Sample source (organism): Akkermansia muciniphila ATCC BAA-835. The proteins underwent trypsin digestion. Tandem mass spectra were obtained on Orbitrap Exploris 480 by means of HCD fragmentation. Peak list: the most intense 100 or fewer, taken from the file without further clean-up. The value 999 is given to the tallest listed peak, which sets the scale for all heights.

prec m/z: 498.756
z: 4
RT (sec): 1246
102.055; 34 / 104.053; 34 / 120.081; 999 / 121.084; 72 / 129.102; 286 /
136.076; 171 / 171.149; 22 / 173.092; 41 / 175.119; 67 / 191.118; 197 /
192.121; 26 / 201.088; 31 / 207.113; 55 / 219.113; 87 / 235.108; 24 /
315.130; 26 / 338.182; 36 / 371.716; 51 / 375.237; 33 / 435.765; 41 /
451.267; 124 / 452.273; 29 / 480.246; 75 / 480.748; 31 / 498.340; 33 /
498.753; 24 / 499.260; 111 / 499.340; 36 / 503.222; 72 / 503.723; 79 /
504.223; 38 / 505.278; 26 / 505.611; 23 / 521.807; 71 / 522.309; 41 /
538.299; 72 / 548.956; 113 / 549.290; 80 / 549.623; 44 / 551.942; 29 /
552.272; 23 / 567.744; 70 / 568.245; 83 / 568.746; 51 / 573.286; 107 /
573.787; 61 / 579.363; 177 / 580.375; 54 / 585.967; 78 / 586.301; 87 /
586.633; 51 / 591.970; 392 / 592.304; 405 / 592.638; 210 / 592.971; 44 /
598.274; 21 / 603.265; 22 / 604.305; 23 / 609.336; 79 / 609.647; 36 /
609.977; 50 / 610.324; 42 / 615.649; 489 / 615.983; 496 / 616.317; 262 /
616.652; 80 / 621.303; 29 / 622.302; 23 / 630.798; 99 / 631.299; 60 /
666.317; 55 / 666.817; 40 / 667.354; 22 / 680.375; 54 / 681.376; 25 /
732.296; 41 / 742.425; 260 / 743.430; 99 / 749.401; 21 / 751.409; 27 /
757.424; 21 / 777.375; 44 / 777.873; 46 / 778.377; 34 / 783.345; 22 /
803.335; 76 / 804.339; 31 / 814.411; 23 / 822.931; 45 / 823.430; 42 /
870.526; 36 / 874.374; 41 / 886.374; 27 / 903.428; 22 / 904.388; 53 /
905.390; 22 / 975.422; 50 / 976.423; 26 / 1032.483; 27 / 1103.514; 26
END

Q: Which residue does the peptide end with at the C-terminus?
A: Arginine, R.

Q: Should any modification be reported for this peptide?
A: Negative.

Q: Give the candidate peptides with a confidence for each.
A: {"FAEMAREDATKYKIYR": "99%"}

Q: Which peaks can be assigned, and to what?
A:
175.119,y1+
338.182,y2+
451.267,y3+
579.363,y4+
742.425,y5+
371.716,y5++
870.526,y6+
435.765,y6++
521.807,y8++
505.278,y12+++
822.931,y13++
548.956,y13+++
591.970,y14+++
615.649,y15+++
219.113,b2+
814.411,y13-NH3++
191.118,a2+
498.753,precursor++++
173.092,internal-AT
201.088,internal-AE
102.055,Imm-E
104.053,Imm-M
120.081,Imm-F
136.076,Imm-Y
121.084,Imm-F iso1
192.121,a2+ iso1
452.273,y3+ iso1
505.611,y12+++ iso1
522.309,y8++ iso1
549.290,y13+++ iso1
549.623,y13+++ iso2
592.304,y14+++ iso1
592.638,y14+++ iso2
592.971,y14+++ iso3
615.983,y15+++ iso1
616.317,y15+++ iso2
616.652,y15+++ iso3
743.430,y5+ iso1
823.430,y13++ iso1

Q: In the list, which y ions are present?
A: y1, y2, y3, y4, y5, y6, y8, y12, y13, y14 and y15.

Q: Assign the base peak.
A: The identity of the m/z 120.081 peak is Imm-F: the immonium ion of phenylalanine.